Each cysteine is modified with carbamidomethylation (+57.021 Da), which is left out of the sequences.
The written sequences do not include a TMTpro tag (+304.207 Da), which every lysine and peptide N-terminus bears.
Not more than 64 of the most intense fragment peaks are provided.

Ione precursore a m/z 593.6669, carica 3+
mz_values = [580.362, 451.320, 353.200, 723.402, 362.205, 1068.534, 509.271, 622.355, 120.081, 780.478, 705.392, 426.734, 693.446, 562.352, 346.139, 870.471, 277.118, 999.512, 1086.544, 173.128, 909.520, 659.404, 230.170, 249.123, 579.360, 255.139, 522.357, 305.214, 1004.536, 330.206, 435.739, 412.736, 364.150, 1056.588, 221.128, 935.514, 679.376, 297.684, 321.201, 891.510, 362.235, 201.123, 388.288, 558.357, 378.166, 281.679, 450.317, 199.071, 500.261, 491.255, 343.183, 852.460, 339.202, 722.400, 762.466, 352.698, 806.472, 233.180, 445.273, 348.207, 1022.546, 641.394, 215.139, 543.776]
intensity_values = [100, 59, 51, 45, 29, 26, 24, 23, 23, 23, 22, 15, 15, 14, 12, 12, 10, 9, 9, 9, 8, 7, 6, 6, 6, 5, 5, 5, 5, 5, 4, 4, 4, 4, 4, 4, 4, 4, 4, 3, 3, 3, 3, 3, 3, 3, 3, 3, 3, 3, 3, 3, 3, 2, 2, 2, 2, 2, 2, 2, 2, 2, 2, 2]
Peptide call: GM(+15.99)ITFESIEK 99%
PTMs: oxidation on M2
Chemical formula: C67[13C]14H133N13[15N]4O24S
Matched intensity: 79%
Bond coverage: 9 of 9
From protein: Plasminogen receptor (KT) (PLGRKT, Q9HBL7)
Observed mass: 1777.979 Da
Order not fixed by the main ion series: none
Fragment matches:
m/z 120.081: imm F
m/z 173.128: internal SI-CO
m/z 201.123: internal SI
m/z 215.139: internal IT
m/z 221.128: internal TF-CO
m/z 249.123: internal TF
m/z 277.118: internal FE
m/z 281.679: y2-H2O++
m/z 305.214: cleaved tag
m/z 346.139: internal FES-H2O
m/z 362.205: internal ITF
m/z 362.235: b1+
m/z 364.150: internal FES
m/z 378.166: internal TFE
m/z 445.273: b2-CH4SO+
m/z 451.320: y1+
m/z 491.255: b2-H2O+
m/z 509.271: b2+
m/z 558.357: b3-CH4SO+
m/z 562.352: y2-H2O+
m/z 580.362: y2+
m/z 622.355: b3+
m/z 659.404: b4-CH4SO+
m/z 693.446: y3+
m/z 705.392: b4-H2O+
m/z 723.402: b4+
m/z 762.466: y4-H2O+
m/z 780.478: y4+
m/z 806.472: b5-CH4SO+
m/z 852.460: b5-H2O+
m/z 870.471: b5+
m/z 891.510: y5-H2O+
m/z 909.520: y5+
m/z 935.514: b6-CH4SO+
m/z 999.512: b6+
m/z 1022.546: b7-CH4SO+
m/z 1056.588: y6+
m/z 1068.534: b7-H2O+
m/z 1086.544: b7+

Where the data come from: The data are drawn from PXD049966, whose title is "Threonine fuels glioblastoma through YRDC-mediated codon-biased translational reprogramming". The sample was sourced from Homo sapiens. Recorded for this sample: strain: GSC456; material: glioblastoma stem cells; health: glioblastoma; fraction: 04. Proteolytic enzyme: trypsin. Fragment spectra were generated by HCD and measured on Orbitrap Fusion Lumos.